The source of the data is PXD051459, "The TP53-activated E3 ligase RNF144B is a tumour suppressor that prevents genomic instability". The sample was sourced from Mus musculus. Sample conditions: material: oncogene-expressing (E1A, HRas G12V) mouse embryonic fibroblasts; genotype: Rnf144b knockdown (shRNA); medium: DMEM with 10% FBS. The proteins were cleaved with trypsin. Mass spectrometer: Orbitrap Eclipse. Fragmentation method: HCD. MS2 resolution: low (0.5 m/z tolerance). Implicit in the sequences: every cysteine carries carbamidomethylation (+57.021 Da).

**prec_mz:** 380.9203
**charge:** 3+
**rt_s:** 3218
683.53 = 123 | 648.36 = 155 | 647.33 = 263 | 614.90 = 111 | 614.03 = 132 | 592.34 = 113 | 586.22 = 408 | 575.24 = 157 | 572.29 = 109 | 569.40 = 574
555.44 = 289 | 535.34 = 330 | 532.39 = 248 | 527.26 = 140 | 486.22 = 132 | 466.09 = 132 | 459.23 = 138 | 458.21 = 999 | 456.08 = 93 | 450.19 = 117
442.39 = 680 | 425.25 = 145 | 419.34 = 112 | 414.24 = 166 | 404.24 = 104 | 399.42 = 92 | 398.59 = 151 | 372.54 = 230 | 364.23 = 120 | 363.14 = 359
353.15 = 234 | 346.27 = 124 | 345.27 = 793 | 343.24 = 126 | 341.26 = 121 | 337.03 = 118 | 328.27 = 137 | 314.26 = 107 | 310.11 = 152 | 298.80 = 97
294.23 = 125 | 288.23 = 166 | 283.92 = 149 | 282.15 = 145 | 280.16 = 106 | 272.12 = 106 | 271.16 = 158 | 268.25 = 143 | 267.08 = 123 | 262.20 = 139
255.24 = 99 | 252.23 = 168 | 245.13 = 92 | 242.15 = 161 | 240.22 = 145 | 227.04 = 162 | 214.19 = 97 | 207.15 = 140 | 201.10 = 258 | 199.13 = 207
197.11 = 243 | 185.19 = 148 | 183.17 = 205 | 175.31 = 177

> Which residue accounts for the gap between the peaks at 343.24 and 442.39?
Peak-to-peak difference 99.15; matches valine (V), residue mass 99.07.

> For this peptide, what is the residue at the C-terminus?
Arginine, i.e. R.

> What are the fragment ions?
- 175.31: y1 +R
- 288.23: y2 +I
- 345.27: y3 +G
- 458.21: y4 +L
- 586.22: y5 +Q
- 242.15: b2 +KL
- 343.24: b3 +T
- 442.39: b4 +V
- 555.44: b5 +L
- 683.53: b6 +Q
- 214.19: a2
- 459.23: y4 M+1

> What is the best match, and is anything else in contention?
KLTVLQLGIR (confidence 99%)

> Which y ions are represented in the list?
y1, y2, y3, y4 and y5.

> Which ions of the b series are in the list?
b2, b3, b4, b5 and b6.